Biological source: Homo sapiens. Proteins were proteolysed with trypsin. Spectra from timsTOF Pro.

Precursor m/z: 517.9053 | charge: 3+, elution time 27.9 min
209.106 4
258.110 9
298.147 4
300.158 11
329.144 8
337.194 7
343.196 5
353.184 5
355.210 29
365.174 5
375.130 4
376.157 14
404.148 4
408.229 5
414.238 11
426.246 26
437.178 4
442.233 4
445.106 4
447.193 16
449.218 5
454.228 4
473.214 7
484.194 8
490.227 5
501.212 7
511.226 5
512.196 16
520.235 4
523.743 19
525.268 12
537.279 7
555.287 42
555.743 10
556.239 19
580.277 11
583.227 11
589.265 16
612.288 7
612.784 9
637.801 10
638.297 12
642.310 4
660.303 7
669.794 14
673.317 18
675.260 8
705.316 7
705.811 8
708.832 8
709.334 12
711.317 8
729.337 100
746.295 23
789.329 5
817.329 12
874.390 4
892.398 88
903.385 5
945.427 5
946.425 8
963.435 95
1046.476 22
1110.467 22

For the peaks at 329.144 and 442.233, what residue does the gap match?
The step is 113.089; leucine or isoleucine (L/I) has residue mass 113.084 and matches it.

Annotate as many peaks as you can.
y(3) (355.210) | y(4) (426.246) | y(5) (555.287) | y(6) (729.337) | y(6)++ (365.174) | y(7) (892.398) | y(8) (963.435) | y(9) (1110.467) | y(9)++ (555.743) | y(10)++ (612.288) | y(11)++ (669.794) | y(12)++ (705.316) | b(4) (329.144) | b(5) (442.233) | b(6) (589.265) | b(7) (660.303) | y(5)-H2O (537.279) | y(6)-H2O (711.317) | y(7)-H2O (874.390) | y(8)-H2O (945.427) | y(8)-NH3 (946.425) | y(8)-H2O++ (473.214) | y(9)-CH4SO (1046.476) | y(9)-CH4SO++ (523.743) | y(12)-CH4SO++ (673.317) | b(6)-CH4SO (525.268) | a(5) (414.238) | int(AAD) (258.110) | int(ADL) (300.158) | int(DLM[Oxidation]) (376.157) | int(ADLM[Oxidation]) (447.193) | int(C[Propionamide]EAH) (512.196) | y(12)++ 13C (705.811)

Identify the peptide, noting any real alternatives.
AAADLM[Oxidation]AYC[Propionamide]EAHAK
Estimated confidence: 99%